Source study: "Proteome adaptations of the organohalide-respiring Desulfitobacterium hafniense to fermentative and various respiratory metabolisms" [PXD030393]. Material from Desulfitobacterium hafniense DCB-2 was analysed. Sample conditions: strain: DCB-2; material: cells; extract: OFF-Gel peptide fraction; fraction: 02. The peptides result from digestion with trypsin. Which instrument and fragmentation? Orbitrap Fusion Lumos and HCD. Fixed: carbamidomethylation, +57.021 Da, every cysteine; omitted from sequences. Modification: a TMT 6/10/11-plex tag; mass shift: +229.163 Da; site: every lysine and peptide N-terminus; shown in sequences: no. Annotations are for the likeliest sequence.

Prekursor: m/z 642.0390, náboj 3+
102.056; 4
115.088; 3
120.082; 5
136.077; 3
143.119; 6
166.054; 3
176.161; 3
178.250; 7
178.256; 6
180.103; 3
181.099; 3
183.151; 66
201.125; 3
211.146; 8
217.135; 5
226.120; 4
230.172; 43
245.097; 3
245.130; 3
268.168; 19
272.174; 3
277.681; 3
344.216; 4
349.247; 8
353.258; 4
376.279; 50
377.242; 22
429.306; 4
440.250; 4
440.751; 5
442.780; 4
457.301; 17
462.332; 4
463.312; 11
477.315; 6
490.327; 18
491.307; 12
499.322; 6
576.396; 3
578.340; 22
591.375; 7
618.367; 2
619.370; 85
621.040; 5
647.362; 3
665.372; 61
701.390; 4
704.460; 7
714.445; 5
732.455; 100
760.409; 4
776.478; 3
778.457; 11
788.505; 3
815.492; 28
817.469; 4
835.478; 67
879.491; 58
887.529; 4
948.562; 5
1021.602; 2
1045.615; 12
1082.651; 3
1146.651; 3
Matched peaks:
y1 +K: 376.279
y2 +D: 491.307
y3 +S: 578.340
y4 +S: 665.372
y5 +I: 778.457
y6 +G: 835.478
y7 +I: 948.562
y8 +P: 1045.615
b1 +F: 377.242
b2 +I: 490.327
b3 +E: 619.370
b4 +L: 732.455
b5 +M[+15.9949]: 879.491
b8 +PIG: 1146.651
y4-18: 647.362
y6-18: 817.469
b4-18: 714.445
b5-64: 815.492
b8-64: 1082.651
a1: 349.247
a2: 462.332
a3: 591.375
a4: 704.460
int(PI-28): 183.151
int(IS): 201.125
int(PI): 211.146
int(M[+15.9949]P): 245.097
int(PIG): 268.168
E immonium: 102.056
F immonium: 120.082
cleaved tag: 230.172
Candidate peptides:
#1 FIELM[+15.9949]PIGISSDK (firm)
Chemical formula: C82[13C]8H148N16[15N]2O25S
Intensity explained: 83%
From protein: GTP 3',8-cyclase (moaA, B8FNT1)
Location: 185-197
Taxon: Desulfitobacterium hafniense
Observed mass: 1923.095 Da